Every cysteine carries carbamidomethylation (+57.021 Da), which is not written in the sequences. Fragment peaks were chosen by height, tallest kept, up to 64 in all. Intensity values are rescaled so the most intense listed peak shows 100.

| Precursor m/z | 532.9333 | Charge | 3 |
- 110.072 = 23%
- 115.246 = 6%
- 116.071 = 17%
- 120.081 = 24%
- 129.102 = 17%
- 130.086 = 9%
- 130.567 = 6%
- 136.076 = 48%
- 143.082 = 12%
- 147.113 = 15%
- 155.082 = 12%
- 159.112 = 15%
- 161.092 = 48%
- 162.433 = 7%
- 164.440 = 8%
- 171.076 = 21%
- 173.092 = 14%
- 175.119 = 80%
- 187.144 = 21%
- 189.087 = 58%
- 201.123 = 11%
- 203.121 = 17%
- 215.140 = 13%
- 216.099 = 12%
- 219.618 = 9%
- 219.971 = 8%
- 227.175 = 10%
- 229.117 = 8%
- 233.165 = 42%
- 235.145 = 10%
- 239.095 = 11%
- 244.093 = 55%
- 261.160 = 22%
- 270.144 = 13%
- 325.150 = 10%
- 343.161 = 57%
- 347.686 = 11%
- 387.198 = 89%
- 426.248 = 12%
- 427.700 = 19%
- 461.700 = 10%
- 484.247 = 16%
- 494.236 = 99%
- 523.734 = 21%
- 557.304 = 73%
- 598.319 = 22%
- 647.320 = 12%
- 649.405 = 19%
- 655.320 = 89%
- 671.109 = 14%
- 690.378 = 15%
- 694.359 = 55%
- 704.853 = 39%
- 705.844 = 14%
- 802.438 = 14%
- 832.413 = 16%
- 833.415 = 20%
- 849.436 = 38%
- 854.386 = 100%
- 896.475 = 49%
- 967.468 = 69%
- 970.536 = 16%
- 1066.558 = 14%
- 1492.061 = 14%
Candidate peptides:
#1 TSVNEVICHGIPDR, probability 99%
Modified residues: only the fixed ones; Molecular formula: C66H109N21O23S; Calculated monoisotopic mass: 1595.7726 Da; Mass error: +3.4 ppm; Share of listed intensity explained: 51%; Cleavages seen: 8 of 13; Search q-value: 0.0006; Observed mass: 1595.778 Da; Cleavage: one end was not made by the enzyme; Residues whose order the peaks leave open: T1-S2, N4-V6, G10-I11, P12-D13
Assigned peaks: y7 at 854.386, y11^2 at 655.320, y3 at 387.198, y1 at 175.119, y5 at 557.304, b2 at 189.087, internal VNE at 343.161, y6 at 694.359, internal NE at 244.093, a2 at 161.092, y12^2 at 704.853, imm(H) at 110.072, b2-18 at 171.076, y7^2 at 427.700, y8^2 at 484.247, b3-18 at 270.144, internal NE-28 at 216.099, internal EV-28 at 201.123, y6^2 at 347.686, internal VNE-18 at 325.150, internal EV at 229.117

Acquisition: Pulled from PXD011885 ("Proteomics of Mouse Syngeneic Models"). The origin of the sample is Mus musculus. The sample: strain: LLCsr; tumor type: lung cancer; extract: membrane-enriched fraction. The protease used was trypsin. The mass spectrometer used was Q Exactive, with HCD as the fragmentation method.